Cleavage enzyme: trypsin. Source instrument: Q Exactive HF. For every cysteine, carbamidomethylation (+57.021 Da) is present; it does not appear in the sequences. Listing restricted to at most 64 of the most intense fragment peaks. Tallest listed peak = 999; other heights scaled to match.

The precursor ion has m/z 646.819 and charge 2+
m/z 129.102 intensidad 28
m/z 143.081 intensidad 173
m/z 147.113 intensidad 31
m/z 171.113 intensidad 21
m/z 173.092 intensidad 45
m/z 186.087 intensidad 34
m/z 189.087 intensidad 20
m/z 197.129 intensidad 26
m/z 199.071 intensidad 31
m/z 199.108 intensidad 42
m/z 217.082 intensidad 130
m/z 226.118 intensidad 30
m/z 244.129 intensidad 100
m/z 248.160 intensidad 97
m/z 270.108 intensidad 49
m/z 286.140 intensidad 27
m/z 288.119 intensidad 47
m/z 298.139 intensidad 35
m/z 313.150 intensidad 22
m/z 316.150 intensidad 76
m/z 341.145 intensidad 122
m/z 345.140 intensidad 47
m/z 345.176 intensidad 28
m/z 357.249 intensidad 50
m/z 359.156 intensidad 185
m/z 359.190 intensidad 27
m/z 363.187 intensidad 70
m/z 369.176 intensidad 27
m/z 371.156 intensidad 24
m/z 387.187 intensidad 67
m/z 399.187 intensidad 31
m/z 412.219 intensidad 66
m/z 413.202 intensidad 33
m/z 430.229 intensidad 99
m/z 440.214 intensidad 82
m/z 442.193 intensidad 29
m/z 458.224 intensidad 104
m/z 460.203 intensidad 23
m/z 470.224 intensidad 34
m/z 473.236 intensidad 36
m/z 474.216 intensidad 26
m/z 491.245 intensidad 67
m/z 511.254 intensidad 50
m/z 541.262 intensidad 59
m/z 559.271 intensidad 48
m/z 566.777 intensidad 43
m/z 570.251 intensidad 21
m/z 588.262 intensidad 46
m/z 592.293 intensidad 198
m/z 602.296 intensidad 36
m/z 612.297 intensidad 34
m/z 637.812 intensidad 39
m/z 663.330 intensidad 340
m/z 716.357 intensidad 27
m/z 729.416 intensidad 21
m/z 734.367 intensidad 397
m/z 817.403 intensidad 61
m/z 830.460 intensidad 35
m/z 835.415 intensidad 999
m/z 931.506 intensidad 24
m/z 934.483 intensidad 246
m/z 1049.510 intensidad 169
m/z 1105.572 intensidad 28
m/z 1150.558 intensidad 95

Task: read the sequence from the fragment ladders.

With m/z 646.819 and charge 2+, the precursor has a neutral mass of 1291.623 Da.

y series, reading in from the C-terminus, initial value water plus a proton (19.018):
y1 147.113: +128.095 = K
y2 248.160: +101.047 = T
y3 363.187: +115.027 = D
y4 491.245: +128.058 = Q
y5 592.293: +101.048 = T
y6 663.330: +71.037 = A
y7 734.367: +71.037 = A
y8 835.415: +101.048 = T
y9 934.483: +99.068 = V
y10 1049.510: +115.027 = D
y11 1150.558: +101.048 = T
Last y ion to whole peptide (MH+): 142.07 = possibly A + A

Take a proton (1.007) as the start and read the b series from the N-terminus:
b2 143.081: +142.074 = possibly A + A
b3 244.129: +101.048 = T
b4 359.156: +115.027 = D
b5 458.224: +99.068 = V
b6 559.271: +101.047 = T

These steps get as far as [142.074 Da]TDVTAATQDTK, leaving the gaps open.

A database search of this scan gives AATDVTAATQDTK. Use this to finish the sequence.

142.074 Da is AA, whose residues add up to 142.074.
The peptide's calculated mass is 1291.626 Da.

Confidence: 0.99
Assigned peaks: 147.11 [y(1) +K], 248.16 [y(2) +T], 363.19 [y(3) +D], 491.25 [y(4) +Q], 592.29 [y(5) +T], 663.33 [y(6) +A], 734.37 [y(7) +A], 835.42 [y(8) +T], 934.48 [y(9) +V], 1049.51 [y(10) +D], 1150.56 [y(11) +T], 143.08 [b(2) +AA], 244.13 [b(3) +T], 359.16 [b(4) +D], 458.22 [b(5) +V], 559.27 [b(6) +T], 129.10 [y(1)-H2O], 345.18 [y(3)-H2O], 473.24 [y(4)-H2O], 474.22 [y(4)-NH3], 716.36 [y(7)-H2O], 817.40 [y(8)-H2O], 566.78 [y(11)-H2O(2+)], 602.30 [y(12)-H2O(2+)], 226.12 [b(3)-H2O], 341.15 [b(4)-H2O], 440.21 [b(5)-H2O], 541.26 [b(6)-H2O], 612.30 [b(7)-H2O], 430.23 [a(5)], 637.81 [p-H2O(2+)], 173.09 [int AT], 189.09 [int TD-CO], 199.07 [int TD-H2O], 217.08 [int TD], 270.11 [int ATD-H2O], 288.12 [int ATD], 298.14 [int TDV-H2O], 316.15 [int TDV], 345.14 [int TQD], 387.19 [int ATDV]
Likely interfering peptide: ANSSTTTAAEPLK/2 at m/z 645.83, with 186.09 [b(2)], 357.25 [y(3)], 729.42 [y(7)], 830.46 [y(8)], 931.51 [y(9)], 1105.57 [y(11)]